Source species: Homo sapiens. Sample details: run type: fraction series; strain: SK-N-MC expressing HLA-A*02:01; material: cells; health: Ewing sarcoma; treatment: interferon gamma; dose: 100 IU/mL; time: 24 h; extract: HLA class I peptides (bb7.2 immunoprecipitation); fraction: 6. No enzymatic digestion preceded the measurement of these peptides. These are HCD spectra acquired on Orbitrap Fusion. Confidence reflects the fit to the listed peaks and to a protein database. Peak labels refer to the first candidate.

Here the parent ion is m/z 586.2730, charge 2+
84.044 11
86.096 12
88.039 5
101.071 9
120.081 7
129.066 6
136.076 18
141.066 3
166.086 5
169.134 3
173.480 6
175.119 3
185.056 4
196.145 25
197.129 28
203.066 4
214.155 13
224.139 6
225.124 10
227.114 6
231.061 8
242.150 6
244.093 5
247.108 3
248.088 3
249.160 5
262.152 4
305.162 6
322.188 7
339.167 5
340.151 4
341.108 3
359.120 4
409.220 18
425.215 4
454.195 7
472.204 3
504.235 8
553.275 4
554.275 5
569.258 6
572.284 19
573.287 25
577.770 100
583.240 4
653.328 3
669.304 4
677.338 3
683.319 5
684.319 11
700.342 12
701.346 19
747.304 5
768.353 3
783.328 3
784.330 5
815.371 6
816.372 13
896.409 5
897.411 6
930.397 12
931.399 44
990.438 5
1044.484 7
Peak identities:
  166.086 y1
  322.188 y2
  409.220 y3
  572.284 y4
  700.342 y5
  815.371 y6
  930.397 y7
  242.150 b2
  472.204 b4
  305.162 y2-17
  554.275 y4-18
  683.319 y5-17
  224.139 b2-18
  225.124 b2-17
  339.167 b3-18
  340.151 b3-17
  454.195 b4-18
  583.240 b5-17
  101.071 a1
  214.155 a2
  203.066 int. DD-28
  231.061 int. DD
  244.093 int. DQ
  359.120 int. DDQ
  84.044 Imm-Q-17
  86.096 Imm-L/I
  88.039 Imm-D
  120.081 Imm-F
  136.076 Imm-Y
Best match: QLDDQYSRF
How sure: very high, 99%
Other candidates: -
Formula: C51H74N14O18; Calculated mass: 1170.5306 Da; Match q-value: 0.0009; Order taken from the database: Q1-L2